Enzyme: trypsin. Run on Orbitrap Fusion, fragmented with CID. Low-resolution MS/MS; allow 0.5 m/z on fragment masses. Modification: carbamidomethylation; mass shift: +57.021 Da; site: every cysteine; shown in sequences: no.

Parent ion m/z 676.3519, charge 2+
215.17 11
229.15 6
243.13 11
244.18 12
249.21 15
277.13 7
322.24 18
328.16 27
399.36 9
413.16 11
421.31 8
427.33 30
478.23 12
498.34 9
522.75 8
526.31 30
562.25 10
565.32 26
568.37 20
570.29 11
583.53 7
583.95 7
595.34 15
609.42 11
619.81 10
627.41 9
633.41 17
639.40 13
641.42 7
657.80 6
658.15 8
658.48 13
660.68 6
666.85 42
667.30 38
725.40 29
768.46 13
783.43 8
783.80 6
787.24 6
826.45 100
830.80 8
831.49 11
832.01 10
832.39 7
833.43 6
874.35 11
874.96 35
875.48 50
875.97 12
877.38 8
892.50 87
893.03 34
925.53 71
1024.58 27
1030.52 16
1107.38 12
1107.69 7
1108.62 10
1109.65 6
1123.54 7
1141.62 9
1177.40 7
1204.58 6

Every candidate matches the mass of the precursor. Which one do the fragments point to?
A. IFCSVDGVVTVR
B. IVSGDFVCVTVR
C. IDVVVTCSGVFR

Select C (IDVVVTCSGVFR).

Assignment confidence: near certain
Matched peaks:
- 229.15: b2
- 322.24: y2
- 328.16: b3
- 399.36: a4
- 421.31: y3
- 427.33: b4
- 478.23: y4
- 498.34: a5
- 526.31: b5
- 565.32: y5
- 609.42: b6-H2O
- 619.81: y11 2+
- 627.41: b6
- 667.30: precursor-H2O 2+
- 725.40: y6
- 826.45: y7
- 874.35: b8
- 925.53: y8
- 1024.58: y9
- 1030.52: b10
- 1123.54: y10